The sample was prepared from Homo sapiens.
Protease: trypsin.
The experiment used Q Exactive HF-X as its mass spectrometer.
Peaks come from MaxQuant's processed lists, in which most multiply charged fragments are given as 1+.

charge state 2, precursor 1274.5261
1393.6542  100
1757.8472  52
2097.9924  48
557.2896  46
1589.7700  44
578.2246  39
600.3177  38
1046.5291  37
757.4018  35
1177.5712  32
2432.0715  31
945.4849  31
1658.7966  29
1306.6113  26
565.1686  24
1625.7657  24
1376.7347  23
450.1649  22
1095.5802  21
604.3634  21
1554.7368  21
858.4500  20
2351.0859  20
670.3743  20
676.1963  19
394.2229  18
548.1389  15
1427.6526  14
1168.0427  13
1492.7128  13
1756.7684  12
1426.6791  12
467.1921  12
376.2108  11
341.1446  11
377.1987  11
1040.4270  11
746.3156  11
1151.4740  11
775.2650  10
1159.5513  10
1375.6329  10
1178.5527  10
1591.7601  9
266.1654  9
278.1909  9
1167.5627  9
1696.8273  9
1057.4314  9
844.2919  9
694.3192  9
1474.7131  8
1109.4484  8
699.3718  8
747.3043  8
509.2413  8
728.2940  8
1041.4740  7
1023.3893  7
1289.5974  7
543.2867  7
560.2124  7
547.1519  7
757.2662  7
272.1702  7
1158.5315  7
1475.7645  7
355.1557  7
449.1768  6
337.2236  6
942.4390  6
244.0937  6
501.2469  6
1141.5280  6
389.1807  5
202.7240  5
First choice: QGS[Phospho]PDQVS[Phospho]PVSEMTSTSLYQDK[Label:2H(4)]
Assignment confidence: firm
Formula: C99H156[2H]4N26O46P2S
Monoisotopic mass: 2547.0427 Da
Error: -2.0 ppm
Explained intensity: 59%
Backbone bonds with an ion: 15 of 21
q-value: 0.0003
Labelled peaks: y2 = 266.1654; y3 = 394.2229; y4 = 557.2896; y5 = 670.3743; y6 = 757.4018; y7 = 858.4500; y8 = 945.4849; y9 = 1046.5291; y10 = 1177.5712; y11 = 1306.6113; y12 = 1393.6542; y13 = 1492.7128; y14 = 1589.7700; y15 = 1756.7684; b5 = 565.1686; y3-H2O = 376.2108; y3-NH3 = 377.1987; y10-H2O = 1159.5513; y11-NH3 = 1289.5974; y12-H2O = 1375.6329; y13-H2O = 1474.7131; y15-H3PO4 = 1658.7966; y16-H3PO4 = 1757.8472; y19-H3PO4 = 2097.9924; b5-H3PO4 = 467.1921; b5-H2O = 547.1519; b5-NH3 = 548.1389; b6-NH3 = 676.1963; b7-H3PO4 = 694.3192; b7-NH3 = 775.2650; b10-H3PO4 = 1057.4314; int(DQ) = 244.0937; int(PDQ) = 341.1446